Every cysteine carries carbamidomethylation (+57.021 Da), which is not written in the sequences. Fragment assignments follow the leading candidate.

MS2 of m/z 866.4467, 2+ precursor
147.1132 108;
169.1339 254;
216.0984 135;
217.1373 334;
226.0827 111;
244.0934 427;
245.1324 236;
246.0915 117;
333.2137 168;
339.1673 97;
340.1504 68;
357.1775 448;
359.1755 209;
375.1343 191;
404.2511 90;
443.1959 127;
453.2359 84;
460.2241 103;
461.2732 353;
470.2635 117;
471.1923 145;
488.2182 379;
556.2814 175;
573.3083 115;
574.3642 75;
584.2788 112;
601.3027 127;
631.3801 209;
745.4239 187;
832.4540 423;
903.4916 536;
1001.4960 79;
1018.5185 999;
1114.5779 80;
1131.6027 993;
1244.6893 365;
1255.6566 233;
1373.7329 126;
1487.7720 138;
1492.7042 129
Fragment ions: y1 at 147.1132, internal-GAS at 216.0984, a2 at 217.1373, internal-NE-H2O at 226.0827, internal-NE at 244.0934, b2 at 245.1324, internal-MN at 246.0915, y3 at 333.2137, internal-NEL-H2O at 339.1673, internal-NEL at 357.1775, b3 at 359.1755, internal-MNE at 375.1343, y4 at 404.2511, a4 at 460.2241, y5 at 461.2732, internal-NELL at 470.2635, b4-NH3 at 471.1923, b4 at 488.2182, a5 at 573.3083, b5-NH3 at 584.2788, b5 at 601.3027, y7 at 631.3801, y8 at 745.4239, y9 at 832.4540, y10 at 903.4916, y11-NH3 at 1001.4960, y11 at 1018.5185, y12-NH3 at 1114.5779, y12 at 1131.6027, y13 at 1244.6893, y14 at 1373.7329, y15 at 1487.7720
First choice: LMNELLDASNGLGASVK
Certainty: confident
Alternative assignments: none close
Mods: none
Formula: C73H126N20O26S
Calculated mass: 1730.8873 Da
Mass error: -4.9 ppm
Cleavages seen: 13 of 16
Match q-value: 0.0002
Residues the ladder does not order: L1-M2, G11-L12, S15-V16

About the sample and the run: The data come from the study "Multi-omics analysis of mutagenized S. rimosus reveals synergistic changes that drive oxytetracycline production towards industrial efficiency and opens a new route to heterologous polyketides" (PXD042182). The sample was taken from Streptomyces rimosus subsp. rimosus. Recorded for this sample: material: cells. Digestion protease: trypsin. Which instrument? Q Exactive HF. Multiply charged fragments may be listed at their singly charged m/z, since the data were charge-deconvoluted.